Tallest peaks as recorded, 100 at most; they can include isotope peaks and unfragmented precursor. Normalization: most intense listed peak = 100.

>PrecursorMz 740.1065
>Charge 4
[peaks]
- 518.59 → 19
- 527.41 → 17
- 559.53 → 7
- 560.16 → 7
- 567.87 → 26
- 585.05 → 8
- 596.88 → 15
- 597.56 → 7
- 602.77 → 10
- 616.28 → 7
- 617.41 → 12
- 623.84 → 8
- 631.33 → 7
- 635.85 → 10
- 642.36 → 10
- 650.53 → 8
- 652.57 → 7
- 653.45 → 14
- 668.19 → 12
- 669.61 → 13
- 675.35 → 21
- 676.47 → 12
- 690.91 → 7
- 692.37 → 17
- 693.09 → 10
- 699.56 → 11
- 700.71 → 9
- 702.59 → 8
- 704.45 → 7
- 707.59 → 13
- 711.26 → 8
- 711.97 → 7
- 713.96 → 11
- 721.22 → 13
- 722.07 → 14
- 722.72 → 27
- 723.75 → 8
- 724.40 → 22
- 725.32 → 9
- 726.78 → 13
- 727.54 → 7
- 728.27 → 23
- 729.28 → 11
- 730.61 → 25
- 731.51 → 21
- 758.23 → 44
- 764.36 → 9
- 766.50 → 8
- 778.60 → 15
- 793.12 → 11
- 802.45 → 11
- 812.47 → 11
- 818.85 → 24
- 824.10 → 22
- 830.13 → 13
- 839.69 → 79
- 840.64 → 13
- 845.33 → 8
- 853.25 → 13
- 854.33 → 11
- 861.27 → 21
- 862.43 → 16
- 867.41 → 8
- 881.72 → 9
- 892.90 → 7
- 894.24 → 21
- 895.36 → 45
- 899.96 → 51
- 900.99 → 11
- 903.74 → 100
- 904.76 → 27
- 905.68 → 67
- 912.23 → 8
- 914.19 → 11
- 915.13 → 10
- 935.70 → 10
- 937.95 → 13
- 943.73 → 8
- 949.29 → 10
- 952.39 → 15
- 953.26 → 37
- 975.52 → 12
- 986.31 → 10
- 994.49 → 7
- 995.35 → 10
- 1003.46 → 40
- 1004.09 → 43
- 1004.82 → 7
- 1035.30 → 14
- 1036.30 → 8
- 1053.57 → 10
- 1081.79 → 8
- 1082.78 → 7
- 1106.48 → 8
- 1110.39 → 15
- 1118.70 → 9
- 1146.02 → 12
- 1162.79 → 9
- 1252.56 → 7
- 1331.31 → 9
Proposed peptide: LM(ox)DEYAGGVTVQYMTNDKLLNMGLHK (0.90)
Mods: oxidation on M2
Elemental formula: C128H205N33O41S3
Share of listed intensity explained: 32%
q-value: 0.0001
Fragment ions:
560.16 → y14+++
668.19 → b5+
702.59 → y18+++
711.26 → a6+
758.23 → y13++
812.47 → y7+
839.69 → y14++
853.25 → b8+
895.36 → b16++
899.96 → y24+++
903.74 → y15++
952.39 → b9+
953.26 → y16++ or b17++
994.49 → y17-H2O++
1003.46 → y17++
1053.57 → y9+ or b10+
1081.79 → y19++
1110.39 → y20++

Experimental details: The study covers Bathymodiolus thermophilus and Bathymodiolus azoricus. Protein digestion was performed with trypsin. MS2 resolution: low (0.5 m/z tolerance).